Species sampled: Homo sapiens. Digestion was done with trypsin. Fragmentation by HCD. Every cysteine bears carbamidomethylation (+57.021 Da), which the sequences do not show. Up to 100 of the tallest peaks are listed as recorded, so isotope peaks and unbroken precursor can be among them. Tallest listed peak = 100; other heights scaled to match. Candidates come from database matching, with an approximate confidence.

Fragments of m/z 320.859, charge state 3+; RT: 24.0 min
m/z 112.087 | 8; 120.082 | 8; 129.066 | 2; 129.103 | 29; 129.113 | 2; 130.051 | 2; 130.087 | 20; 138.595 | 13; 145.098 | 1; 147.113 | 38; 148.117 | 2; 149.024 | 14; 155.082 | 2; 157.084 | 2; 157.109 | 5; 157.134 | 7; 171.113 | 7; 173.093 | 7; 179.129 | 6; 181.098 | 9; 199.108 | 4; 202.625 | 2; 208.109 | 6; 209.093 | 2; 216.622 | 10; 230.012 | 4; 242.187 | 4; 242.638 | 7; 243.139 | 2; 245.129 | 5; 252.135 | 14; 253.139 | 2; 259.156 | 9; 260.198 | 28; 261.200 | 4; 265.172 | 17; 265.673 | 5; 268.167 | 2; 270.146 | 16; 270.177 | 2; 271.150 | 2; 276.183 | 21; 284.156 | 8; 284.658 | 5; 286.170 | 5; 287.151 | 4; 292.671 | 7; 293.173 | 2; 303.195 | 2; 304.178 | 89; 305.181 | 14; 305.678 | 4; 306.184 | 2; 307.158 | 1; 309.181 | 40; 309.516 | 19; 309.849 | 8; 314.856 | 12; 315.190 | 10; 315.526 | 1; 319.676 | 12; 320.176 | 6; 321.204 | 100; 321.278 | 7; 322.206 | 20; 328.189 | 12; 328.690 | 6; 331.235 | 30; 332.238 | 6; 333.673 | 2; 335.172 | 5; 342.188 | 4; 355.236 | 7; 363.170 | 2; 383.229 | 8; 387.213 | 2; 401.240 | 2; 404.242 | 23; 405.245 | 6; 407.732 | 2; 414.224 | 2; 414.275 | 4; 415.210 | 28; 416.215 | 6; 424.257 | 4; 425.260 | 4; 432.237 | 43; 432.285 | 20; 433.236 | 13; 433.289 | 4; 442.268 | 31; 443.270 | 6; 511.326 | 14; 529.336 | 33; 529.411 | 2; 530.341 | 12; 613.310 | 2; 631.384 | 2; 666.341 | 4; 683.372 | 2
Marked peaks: 147.11 is y1+, 260.20 is y2+, 331.24 is y3+, 432.29 is y4+, 529.34 is y5+, 265.17 is y5++, 304.18 is b2+, 432.24 is b3+, 216.62 is b3++, 407.73 is b7++, 129.10 is y1-H2O+, 130.09 is y1-NH3+, 242.19 is y2-H2O+, 414.28 is y4-H2O+, 511.33 is y5-H2O+, 286.17 is b2-H2O+, 287.15 is b2-NH3+, 414.22 is b3-H2O+, 415.21 is b3-NH3+, 208.11 is b3-NH3++, 613.31 is b5-NH3+, 307.16 is b5-NH3++, 342.19 is b6-H2O++, 129.11 is a1+, 276.18 is a2+, 404.24 is a3+, 314.86 is precursor-H2O+++, 145.10 is internal TA-CO, 155.08 is internal TA-H2O, 171.11 is internal PT-CO, 173.09 is internal TA, 181.10 is internal PT-H2O, 199.11 is internal PT, 252.14 is internal PTA-H2O, 270.15 is internal PTA, 383.23 is internal PTAL, 112.09 is immonium R-NH3, 120.08 is immonium F, 148.12 is y1+ isotope, 253.14 is internal PTA-H2O isotope, 261.20 is y2+ isotope, 265.67 is y5++ isotope, 271.15 is internal PTA isotope, 305.18 is b2+ isotope, 306.18 is b2+ 2nd isotope, 315.19 is precursor-H2O+++ isotope, 315.53 is precursor-H2O+++ 2nd isotope, 332.24 is y3+ isotope, 405.25 is a3+ isotope, 416.22 is b3-NH3+ isotope, 433.24 is b3+ isotope, 433.29 is y4+ isotope, 530.34 is y5+ isotope
Rank 1: RFQPTALK
Certainty: near certain
Mods: none; Cleavages seen: 6 of 7; Protein match: Dapper homolog 2 (DACT2, Q5SW24); Protein positions: 762-769; Organism: Homo sapiens; Precursor neutral mass: 959.555 Da